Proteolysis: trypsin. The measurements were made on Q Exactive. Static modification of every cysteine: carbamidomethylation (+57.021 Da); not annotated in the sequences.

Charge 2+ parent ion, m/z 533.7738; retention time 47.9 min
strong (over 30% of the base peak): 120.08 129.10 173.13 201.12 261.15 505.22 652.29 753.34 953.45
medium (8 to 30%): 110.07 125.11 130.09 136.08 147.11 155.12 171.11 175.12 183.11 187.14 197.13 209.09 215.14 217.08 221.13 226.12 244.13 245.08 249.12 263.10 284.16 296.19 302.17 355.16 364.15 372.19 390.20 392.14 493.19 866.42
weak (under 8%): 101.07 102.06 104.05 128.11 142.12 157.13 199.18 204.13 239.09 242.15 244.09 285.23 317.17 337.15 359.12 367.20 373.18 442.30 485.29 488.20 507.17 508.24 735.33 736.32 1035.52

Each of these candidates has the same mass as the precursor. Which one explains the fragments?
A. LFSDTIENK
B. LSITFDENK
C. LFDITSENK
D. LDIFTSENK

Option B, LSITFDENK. Tally of matched b and y ions: 4 for A, 9 for B, 4 for C and 4 for D.

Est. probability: 0.99
Peak assignments: {"753.34": "y6", "173.13": "a2", "129.10": "y1-H2O", "201.12": "b2", "261.15": "y2", "652.29": "y5", "120.08": "immonium F", "953.45": "y8", "505.22": "y4", "372.19": "y3-H2O", "221.13": "internal-TF-CO", "364.15": "internal-TFD", "866.42": "y7", "187.14": "internal-IT-CO", "147.11": "y1", "215.14": "internal-IT", "390.20": "y3", "244.13": "y2-NH3", "245.08": "internal-DE", "249.12": "internal-TF", "263.10": "internal-FD", "302.17": "internal-SIT", "130.09": "y1-NH3", "183.11": "b2-H2O", "392.14": "internal-FDE", "296.19": "b3-H2O", "493.19": "internal-TFDE", "284.16": "internal-SIT-H2O", "217.08": "internal-DE-CO", "197.13": "internal-IT-H2O", "359.12": "internal-DEN", "102.06": "immonium E", "488.20": "y4-NH3", "736.32": "y6-NH3", "244.09": "internal-EN", "735.33": "y6-H2O"}